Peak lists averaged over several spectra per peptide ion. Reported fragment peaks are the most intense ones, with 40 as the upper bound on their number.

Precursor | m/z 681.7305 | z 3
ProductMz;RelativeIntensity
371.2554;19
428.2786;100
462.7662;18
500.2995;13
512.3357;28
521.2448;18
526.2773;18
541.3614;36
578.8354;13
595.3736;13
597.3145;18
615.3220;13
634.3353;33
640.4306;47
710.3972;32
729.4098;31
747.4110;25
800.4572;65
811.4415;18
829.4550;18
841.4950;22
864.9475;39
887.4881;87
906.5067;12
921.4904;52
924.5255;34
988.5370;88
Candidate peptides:
- ITAIITDITLTSC(+57.02)VIPIAK (90%)
PTMs: carbamidomethylation on C13; Monoisotopic mass: 2042.1697 Da; Share of listed intensity explained: 62%; Bond coverage: 8 of 18
Ions assigned: y4+ 428.28; b5+ 512.34; y5+ 541.36; b6-H2O+ 595.37; y6+ 640.43; b7-H2O+ 710.40; y7+ 800.46; b8+ 841.50; y8+ 887.49; y17-NH3++ 906.51; b9-H2O+ 924.53; y9+ 988.54

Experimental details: Taxonomy: Zea mays. Acquired with CID fragmentation.